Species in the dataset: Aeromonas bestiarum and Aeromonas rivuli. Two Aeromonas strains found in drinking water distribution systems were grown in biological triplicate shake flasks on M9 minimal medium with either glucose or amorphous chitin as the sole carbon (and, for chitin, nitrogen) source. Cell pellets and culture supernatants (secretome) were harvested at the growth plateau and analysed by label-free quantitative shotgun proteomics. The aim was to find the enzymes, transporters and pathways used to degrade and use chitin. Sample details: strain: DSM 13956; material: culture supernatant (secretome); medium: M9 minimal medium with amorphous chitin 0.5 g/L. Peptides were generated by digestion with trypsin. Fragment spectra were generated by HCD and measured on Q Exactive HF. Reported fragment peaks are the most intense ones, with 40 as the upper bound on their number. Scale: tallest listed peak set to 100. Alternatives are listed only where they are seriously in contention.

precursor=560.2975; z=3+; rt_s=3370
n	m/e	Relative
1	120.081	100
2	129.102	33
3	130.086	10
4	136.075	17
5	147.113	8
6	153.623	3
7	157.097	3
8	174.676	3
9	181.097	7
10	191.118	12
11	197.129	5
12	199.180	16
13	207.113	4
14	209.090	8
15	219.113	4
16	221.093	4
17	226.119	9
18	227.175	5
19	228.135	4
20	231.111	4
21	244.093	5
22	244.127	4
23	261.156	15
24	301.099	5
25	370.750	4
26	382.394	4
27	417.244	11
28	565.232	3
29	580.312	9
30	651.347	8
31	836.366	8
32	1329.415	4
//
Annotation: {"147.113": "y1", "261.156": "y2", "417.244": "y4", "580.312": "y5", "651.347": "y6", "227.175": "b2", "129.102": "y1-H2O", "130.086": "y1-NH3", "244.127": "y2-NH3", "199.180": "a2", "157.097": "internal GV", "191.118": "internal AF-CO", "219.113": "internal AF", "221.093": "internal YG", "228.135": "internal IN", "244.093": "internal NE", "120.081": "imm F", "136.075": "imm Y"}
Likeliest peptide: IINEPTAAAFAYGVNK
Confidence: 90%
Formula: C77H119N19O23 | Calculated monoisotopic mass: 1677.8726 Da | Precursor error: -1.2 ppm | Matched intensity: 79% | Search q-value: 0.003 | Order taken from the database: N3-F10, G13-V14